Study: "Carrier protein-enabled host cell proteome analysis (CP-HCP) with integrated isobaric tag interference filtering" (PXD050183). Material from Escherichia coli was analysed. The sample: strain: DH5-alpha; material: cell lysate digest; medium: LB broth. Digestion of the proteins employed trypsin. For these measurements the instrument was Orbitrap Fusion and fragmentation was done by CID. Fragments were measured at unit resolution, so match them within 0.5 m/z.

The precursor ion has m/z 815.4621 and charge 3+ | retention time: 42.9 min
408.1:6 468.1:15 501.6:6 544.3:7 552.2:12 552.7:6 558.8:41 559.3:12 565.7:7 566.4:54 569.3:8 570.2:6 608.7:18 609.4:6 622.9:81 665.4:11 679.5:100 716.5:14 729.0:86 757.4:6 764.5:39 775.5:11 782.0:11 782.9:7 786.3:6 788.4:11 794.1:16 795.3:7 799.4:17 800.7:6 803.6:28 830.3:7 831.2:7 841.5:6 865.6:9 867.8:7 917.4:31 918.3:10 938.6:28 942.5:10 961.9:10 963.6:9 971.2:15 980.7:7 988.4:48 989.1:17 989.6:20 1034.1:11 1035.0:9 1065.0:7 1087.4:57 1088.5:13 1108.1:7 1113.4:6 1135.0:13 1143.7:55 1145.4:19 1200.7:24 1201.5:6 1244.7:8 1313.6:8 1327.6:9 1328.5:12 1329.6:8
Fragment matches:
y4 468.1
y5 +T 569.3
y6 +F 716.5
y7 +N 830.3
y8 +S 917.4
y9 +A 988.4
y10^2+ +V 544.3
y11 +I 1200.7
y12 +I 1313.6
b6^2+ 566.4
b7 +I 1244.7
b7^2+ 622.9
b8^2+ +I 679.5
b9^2+ +V 729.0
b10^2+ +A 764.5
b13^2+ +SNF 938.6
b14^2+ +T 989.1
y5-NH3 552.2
b6-H2O 1113.4
y10 or b16^2+ 1087.4
y8 iso1 918.3
y11 iso1 1201.5
Sequence: [TMT6plex]-DK[TMT6plex]EGNEIIVASNFTPVPR
Assignment confidence: confident
Formula: C103[13C]8H180N26[15N]2O33
Calculated mass: 2443.3477 Da
Error: +6.9 ppm
Explained intensity: 57%
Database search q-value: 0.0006
Taxon: Escherichia coli
Precursor neutral mass: 2443.364 Da
Residues whose order the peaks leave open: D1-E6, P15-R18